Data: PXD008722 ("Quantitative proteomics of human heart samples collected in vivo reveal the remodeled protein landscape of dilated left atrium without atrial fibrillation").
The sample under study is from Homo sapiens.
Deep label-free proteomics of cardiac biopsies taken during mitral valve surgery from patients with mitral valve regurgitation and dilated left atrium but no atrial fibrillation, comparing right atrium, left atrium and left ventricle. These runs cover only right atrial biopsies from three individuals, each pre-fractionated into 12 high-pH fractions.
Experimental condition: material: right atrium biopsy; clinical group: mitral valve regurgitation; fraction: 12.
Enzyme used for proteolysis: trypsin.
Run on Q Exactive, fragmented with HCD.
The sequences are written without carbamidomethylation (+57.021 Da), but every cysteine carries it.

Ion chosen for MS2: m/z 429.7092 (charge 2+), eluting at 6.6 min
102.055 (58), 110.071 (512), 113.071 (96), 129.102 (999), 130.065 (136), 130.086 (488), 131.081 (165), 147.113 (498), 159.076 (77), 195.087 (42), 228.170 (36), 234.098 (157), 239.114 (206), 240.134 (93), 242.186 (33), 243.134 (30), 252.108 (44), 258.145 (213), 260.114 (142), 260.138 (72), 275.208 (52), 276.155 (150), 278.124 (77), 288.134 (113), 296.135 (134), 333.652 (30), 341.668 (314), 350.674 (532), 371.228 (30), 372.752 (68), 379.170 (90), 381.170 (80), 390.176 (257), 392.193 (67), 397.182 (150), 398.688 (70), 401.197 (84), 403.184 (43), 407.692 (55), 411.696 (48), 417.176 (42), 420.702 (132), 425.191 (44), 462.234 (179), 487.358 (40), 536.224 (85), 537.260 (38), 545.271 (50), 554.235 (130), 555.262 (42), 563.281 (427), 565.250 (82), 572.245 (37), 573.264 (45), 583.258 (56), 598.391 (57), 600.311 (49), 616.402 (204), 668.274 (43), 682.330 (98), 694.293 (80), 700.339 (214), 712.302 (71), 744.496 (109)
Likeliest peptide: GTHTWEK - 99%
Chemical formula: C38H55N11O12; Precursor error: +0.8 ppm; Share of listed intensity explained: 75%; Bonds covered: 6 of 6
Interpreted peaks: [(102.055, "imm(E)"), (110.071, "imm(H)"), (129.102, "y1-H2O"), (130.086, "y1-NH3"), (131.081, "a2"), (147.113, "y1"), (159.076, "b2"), (239.114, "internal TH"), (258.145, "y2-H2O"), (260.138, "internal TW-CO"), (276.155, "y2"), (278.124, "b3-H2O"), (288.134, "internal TW"), (296.135, "b3"), (341.668, "y5-H2O^2"), (350.674, "y5^2"), (379.170, "b4-H2O"), (392.193, "y6-H2O^2"), (397.182, "b4"), (401.197, "y6^2"), (417.176, "internal TWE"), (420.702, "precursor-H2O^2"), (425.191, "internal HTW"), (462.234, "y3"), (545.271, "y4-H2O"), (554.235, "internal HTWE"), (555.262, "a5"), (563.281, "y4"), (565.250, "b5-H2O"), (583.258, "b5"), (682.330, "y5-H2O"), (694.293, "b6-H2O"), (700.339, "y5"), (712.302, "b6")]